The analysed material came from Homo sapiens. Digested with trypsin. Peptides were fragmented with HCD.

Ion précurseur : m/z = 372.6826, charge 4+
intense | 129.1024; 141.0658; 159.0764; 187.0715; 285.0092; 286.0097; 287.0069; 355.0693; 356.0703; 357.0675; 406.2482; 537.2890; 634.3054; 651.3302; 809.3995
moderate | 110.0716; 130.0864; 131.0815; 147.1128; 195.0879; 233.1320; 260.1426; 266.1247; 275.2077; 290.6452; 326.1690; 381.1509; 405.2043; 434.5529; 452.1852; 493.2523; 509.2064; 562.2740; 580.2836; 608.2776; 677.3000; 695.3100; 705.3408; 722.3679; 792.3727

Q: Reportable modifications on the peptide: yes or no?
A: Nope.

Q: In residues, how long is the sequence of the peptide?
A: 15 amino acid residues.

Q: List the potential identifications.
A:
- ADAGHAGVSANMMKK [confident, 99%]

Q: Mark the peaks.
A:
m/z 147.1128: y1
m/z 275.2077: y2
m/z 406.2482: y3
m/z 537.2890: y4
m/z 651.3302: y5
m/z 326.1690: y5++
m/z 722.3679: y6
m/z 809.3995: y7
m/z 405.2043: y7++
m/z 434.5529: y13+++
m/z 187.0715: b2
m/z 452.1852: b5
m/z 129.1024: y1-H2O
m/z 130.0864: y1-NH3
m/z 634.3054: y5-NH3
m/z 705.3408: y6-NH3
m/z 792.3727: y7-NH3
m/z 159.0764: a2
m/z 266.1247: internal AGH
m/z 381.1509: internal DAGH
m/z 110.0716: imm H

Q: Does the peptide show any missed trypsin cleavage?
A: n = 1; after K14.

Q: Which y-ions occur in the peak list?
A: y1, y2, y3, y4, y5, y6, y7 and y13.